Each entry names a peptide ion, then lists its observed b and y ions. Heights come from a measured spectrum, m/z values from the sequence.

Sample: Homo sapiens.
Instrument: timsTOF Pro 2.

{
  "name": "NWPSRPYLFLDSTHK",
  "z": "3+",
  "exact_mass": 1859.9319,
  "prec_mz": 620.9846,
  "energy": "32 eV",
  "peaks": [[398.182, 73, "b3"], [472.251, 32, "y4"], [700.362, 100, "y6"], [780.912, 75, "y13^2"], [873.952, 55, "y14^2"]]
}

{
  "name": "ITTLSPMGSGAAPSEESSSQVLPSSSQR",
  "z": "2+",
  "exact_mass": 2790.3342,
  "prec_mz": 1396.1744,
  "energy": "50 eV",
  "peaks": [[390.210, 83, "y3"], [516.303, 67, "b5"], [613.356, 79, "b6"], [661.326, 99, "y6"], [774.410, 100, "y7"], [873.479, 33, "y8"], [888.450, 37, "b9"], [1016.508, 39, "b11"], [1087.545, 60, "b12"], [1262.634, 65, "y12"]]
}

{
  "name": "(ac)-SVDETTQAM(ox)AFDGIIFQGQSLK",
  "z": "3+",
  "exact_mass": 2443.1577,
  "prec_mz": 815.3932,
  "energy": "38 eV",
  "peaks": [[460.764, 63, "y8^2"], [475.287, 35, "y4"], [532.309, 80, "y5"], [660.367, 94, "y6"], [675.283, 38, "b6"], [676.864, 100, "y12^2"], [712.383, 56, "y13^2"], [807.436, 62, "y7"], [920.520, 67, "y8"], [1021.414, 11, "b9"], [1033.604, 25, "y9"], [1090.625, 47, "y10"], [1092.451, 24, "b10"], [1205.652, 42, "y11"], [1239.520, 67, "b11"], [1352.721, 39, "y12"]]
}

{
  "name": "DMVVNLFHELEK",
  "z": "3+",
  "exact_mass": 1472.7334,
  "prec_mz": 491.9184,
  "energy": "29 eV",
  "peaks": [[276.155, 56, "y2"], [515.272, 89, "y8^2"], [518.282, 61, "y4"], [564.806, 100, "y9^2"], [614.340, 65, "y10^2"], [655.341, 66, "y5"], [802.409, 56, "y6"], [915.493, 37, "y7"], [1029.536, 80, "y8"]]
}

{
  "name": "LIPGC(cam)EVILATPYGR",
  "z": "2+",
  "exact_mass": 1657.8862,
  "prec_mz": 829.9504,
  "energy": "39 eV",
  "peaks": [[227.175, 59, "b2"], [492.257, 100, "y4"], [593.304, 50, "y5"], [664.341, 55, "y6"], [670.323, 28, "b6"], [769.391, 26, "b7"], [777.425, 53, "y7"], [882.475, 32, "b8"], [890.509, 46, "y8"], [989.578, 37, "y9"], [1066.597, 21, "b10"], [1118.620, 30, "y10"], [1335.673, 37, "y12"], [1432.725, 53, "y13"]]
}

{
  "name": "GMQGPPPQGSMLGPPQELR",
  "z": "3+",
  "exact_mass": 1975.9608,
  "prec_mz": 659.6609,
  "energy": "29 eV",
  "peaks": [[288.203, 52, "y2"], [370.208, 45, "y6^2"], [374.149, 32, "b4"], [471.202, 33, "b5"], [545.304, 32, "y4"], [568.255, 25, "b6"], [642.357, 41, "y5"], [739.410, 100, "y6"], [753.890, 33, "y14^2"], [793.366, 35, "b8"], [796.431, 50, "y7"], [802.417, 57, "y15^2"], [830.927, 36, "y16^2"], [850.388, 17, "b9"], [909.515, 15, "y8"], [937.420, 19, "b10"], [1040.556, 40, "y9"], [1068.460, 28, "b11"], [1238.566, 30, "b13"], [1409.721, 32, "y13"]]
}

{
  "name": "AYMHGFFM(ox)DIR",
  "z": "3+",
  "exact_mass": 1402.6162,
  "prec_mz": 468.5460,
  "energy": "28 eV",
  "peaks": [[288.203, 82, "y2"], [403.230, 84, "y3"], [451.215, 73, "y7^2"], [519.745, 90, "y8^2"], [550.265, 69, "y4"], [707.297, 100, "b6"]]
}